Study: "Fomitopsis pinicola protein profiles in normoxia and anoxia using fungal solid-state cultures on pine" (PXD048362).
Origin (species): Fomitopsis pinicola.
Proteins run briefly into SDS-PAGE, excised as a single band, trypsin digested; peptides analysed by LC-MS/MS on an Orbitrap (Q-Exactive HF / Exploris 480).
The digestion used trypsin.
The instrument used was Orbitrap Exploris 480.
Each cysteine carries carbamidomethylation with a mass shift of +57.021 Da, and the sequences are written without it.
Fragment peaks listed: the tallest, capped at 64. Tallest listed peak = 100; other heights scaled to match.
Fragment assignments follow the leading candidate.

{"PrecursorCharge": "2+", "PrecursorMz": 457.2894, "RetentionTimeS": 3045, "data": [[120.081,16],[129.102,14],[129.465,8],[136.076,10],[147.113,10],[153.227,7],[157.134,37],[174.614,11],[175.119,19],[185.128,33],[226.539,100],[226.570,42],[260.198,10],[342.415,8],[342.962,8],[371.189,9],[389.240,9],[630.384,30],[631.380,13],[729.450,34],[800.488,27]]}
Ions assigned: y1 +K 147.11; y2 +L 260.20; y3 +E 389.24; y5 +LQ 630.38; y6 +V 729.45; y7 +A 800.49; b2 +IA 185.13; y1-H2O 129.10; a2 157.13
Potential peptides:
- IAVLQELK	near certain, 99%
Modified residues: none | Theoretical neutral mass: 912.5644 Da | Matched intensity: 45% | Bonds covered: 6 of 7 | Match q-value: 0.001 | From protein: Antiviral helicase (FOMPIDRAFT_1158982, S8EEM4) | Protein positions: 1053-1060 | Observed mass: 912.564 Da | Residues whose order the peaks leave open: L4-Q5